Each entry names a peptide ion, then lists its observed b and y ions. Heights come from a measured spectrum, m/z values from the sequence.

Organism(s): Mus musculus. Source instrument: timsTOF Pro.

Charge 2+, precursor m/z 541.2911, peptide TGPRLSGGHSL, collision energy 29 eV
* 356.193(267) <y3>
* 412.230(351) <b4>
* 470.236(246) <y5>
* 525.314(257) <b5>
* 557.268(131) <y6>
* 669.368(47) <b7>
* 670.352(408) <y7>
* 726.389(1000) <b8>
* 826.453(173) <y8>
* 863.448(738) <b9>
* 923.506(47) <y9>

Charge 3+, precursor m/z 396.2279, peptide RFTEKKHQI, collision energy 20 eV
* 327.208(696) <y5^2>
* 395.732(161) <b6^2>
* 397.219(848) <y3>
* 405.224(375) <b3>
* 464.262(625) <b7^2>
* 515.788(544) <y8^2>
* 525.314(80) <y4>
* 528.291(911) <b8^2>
* 534.267(1000) <b4>
* 653.409(688) <y5>
* 662.362(447) <b5>
* 790.457(571) <b6>

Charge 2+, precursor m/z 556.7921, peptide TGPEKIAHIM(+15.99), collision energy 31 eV
* 385.172(410) <b4>
* 416.196(735) <y3>
* 487.233(482) <y4>
* 513.267(337) <b5>
* 600.317(1000) <y5>
* 626.351(193) <b6>
* 697.388(446) <b7>
* 728.412(542) <y6>
* 834.447(964) <b8>
* 857.455(440) <y7>
* 947.531(301) <b9>
* 954.508(331) <y8>
* 1011.529(205) <y9>

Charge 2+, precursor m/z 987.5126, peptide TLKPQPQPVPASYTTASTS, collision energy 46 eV
* 343.234(803) <b3>
* 466.214(887) <y5>
* 567.262(282) <y6>
* 568.345(1000) <b5>
* 730.325(1000) <y7>
* 793.457(986) <b7>
* 817.357(845) <y8>
* 985.447(732) <y10>
* 989.578(873) <b9>

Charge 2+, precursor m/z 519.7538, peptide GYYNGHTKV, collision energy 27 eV
* 347.229(138) <y3>
* 384.155(187) <b3>
* 484.288(166) <y4>
* 498.198(80) <b4>
* 541.309(360) <y5>
* 555.220(116) <b5>
* 655.352(753) <y6>
* 692.279(144) <b6>
* 793.326(87) <b7>
* 818.416(1000) <y7>
* 921.421(111) <b8>
* 981.479(53) <y8>

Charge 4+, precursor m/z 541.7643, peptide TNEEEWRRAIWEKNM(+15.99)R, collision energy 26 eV
* 436.197(444) <y3>
* 440.211(268) <y6^2>
* 532.271(307) <y8^2>
* 551.257(412) <b8^2>
* 564.292(712) <y4>
* 586.776(261) <b9^2>
* 603.226(327) <b5>
* 643.318(458) <b10^2>
* 688.372(510) <y10^2>
* 693.335(1000) <y5>
* 736.357(418) <b11^2>
* 800.879(693) <b12^2>

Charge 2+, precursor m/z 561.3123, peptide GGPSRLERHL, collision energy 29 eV
* 299.135(738) <b4>
* 425.262(477) <y3>
* 554.305(1000) <y4>
* 568.320(448) <b6>
* 667.389(477) <y5>
* 697.363(636) <b7>
* 853.464(794) <b8>
* 910.522(243) <y7>

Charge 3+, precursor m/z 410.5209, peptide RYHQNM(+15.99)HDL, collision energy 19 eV
* 320.172(219) <b2>
* 350.170(1000) <b5^2>
* 384.188(153) <y3>
* 387.166(321) <y6^2>
* 455.695(657) <y7^2>
* 457.231(365) <b3>
* 492.217(956) <b7^2>
* 531.223(372) <y4>
* 549.730(693) <b8^2>
* 585.289(73) <b4>
* 645.266(511) <y5>
* 699.332(438) <b5>
* 773.325(438) <y6>
* 846.368(686) <b6>

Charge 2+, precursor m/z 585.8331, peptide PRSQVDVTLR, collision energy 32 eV
* 389.251(568) <y3>
* 469.252(383) <b4>
* 488.319(284) <y4>
* 603.346(1000) <y5>
* 683.347(691) <b6>
* 702.414(494) <y6>
* 782.416(716) <b7>
* 830.473(617) <y7>
* 883.463(370) <b8>
* 917.505(432) <y8>
* 996.547(469) <b9>

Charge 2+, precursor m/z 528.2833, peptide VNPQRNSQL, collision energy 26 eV
* 347.193(197) <y3>
* 439.230(170) <b4>
* 461.235(183) <y4>
* 617.337(218) <y5>
* 709.374(249) <b6>
* 745.395(214) <y6>
* 796.406(258) <b7>
* 842.448(1000) <y7>
* 924.465(201) <b8>
* 956.491(183) <y8>

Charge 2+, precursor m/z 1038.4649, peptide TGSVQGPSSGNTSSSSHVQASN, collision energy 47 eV
* 345.177(563) <b4>
* 473.235(927) <b5>
* 518.257(618) <y5>
* 530.257(727) <b6>
* 972.438(1000) <b11>
* 1073.486(418) <b12>
* 1104.492(818) <y11>